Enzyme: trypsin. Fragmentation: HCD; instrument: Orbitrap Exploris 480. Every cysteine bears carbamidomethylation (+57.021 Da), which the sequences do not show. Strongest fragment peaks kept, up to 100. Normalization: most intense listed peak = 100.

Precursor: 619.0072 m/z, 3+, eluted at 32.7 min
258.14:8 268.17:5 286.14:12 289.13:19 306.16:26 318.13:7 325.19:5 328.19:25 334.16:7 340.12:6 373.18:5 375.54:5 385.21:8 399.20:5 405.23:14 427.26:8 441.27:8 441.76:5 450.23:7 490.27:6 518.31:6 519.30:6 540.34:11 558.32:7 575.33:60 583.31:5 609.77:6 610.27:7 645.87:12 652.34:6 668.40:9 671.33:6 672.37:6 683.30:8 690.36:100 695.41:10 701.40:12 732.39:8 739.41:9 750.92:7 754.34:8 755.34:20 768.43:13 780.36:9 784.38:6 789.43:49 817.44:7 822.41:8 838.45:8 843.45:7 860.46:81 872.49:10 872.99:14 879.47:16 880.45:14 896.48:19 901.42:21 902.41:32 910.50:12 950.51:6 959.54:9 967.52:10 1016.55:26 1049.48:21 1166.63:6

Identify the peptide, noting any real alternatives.
LDVLVNNAGVAVDGLVMR, probability 99%

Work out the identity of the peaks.
690.36	y6
860.46	y8
575.33	y5
789.43	y7
306.16	y2
1016.55	y10
328.19	b3
289.13	y2-17
896.48	b9
879.47	b9-17
405.23	y3
768.43	b7
286.14	int AVD
540.34	b5
959.54	y9
385.21	int VAVD
427.26	int DVLV
441.27	b4
843.45	y8-17
518.31	y4

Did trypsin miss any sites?
No, none.